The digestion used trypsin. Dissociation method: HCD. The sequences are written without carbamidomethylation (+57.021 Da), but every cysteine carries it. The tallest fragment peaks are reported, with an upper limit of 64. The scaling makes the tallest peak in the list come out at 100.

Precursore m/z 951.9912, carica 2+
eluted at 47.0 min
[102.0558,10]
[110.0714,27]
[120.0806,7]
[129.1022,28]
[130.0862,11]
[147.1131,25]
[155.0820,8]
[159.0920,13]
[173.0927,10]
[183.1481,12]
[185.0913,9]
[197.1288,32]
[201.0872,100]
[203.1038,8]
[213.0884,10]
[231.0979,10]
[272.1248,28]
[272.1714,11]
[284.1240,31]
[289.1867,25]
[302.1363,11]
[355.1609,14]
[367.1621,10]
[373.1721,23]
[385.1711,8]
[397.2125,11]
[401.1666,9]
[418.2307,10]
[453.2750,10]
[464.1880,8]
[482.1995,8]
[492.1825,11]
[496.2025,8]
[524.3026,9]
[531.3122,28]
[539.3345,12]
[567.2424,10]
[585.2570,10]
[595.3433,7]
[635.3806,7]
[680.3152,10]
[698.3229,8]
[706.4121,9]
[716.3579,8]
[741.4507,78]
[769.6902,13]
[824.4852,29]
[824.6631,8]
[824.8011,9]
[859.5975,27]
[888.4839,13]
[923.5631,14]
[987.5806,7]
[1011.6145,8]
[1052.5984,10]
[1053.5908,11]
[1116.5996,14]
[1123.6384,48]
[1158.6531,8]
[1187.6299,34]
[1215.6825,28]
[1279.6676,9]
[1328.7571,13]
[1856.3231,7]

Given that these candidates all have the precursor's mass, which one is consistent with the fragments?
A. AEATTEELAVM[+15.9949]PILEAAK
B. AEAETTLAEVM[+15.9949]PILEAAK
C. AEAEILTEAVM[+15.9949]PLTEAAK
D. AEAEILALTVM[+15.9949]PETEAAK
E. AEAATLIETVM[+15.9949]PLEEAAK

Choice B (AEAETTLAEVM[+15.9949]PILEAAK).

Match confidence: 99%
Matched peaks:
y1 +K	147.1131
y3 +AA	289.1867
y4 +E	418.2307
y5 +L	531.3122
y7 +PI	741.4507
y8 +M[+15.9949]	888.4839
y10 +EV	1116.5996
y11 +A	1187.6299
b2 +AE	201.0872
b3 +A	272.1248
b4 +E	401.1666
y1-H2O	129.1022
y1-NH3	130.0862
y8-CH4SO	824.4852
y9-CH4SO	923.5631
y10-CH4SO	1052.5984
y11-CH4SO	1123.6384
b6-H2O	585.2570
a2	173.0927
a4	373.1721
int(AET-H2O)	284.1240
int(AET)	302.1363
int(PILEAA)	595.3433
immonium E	102.0558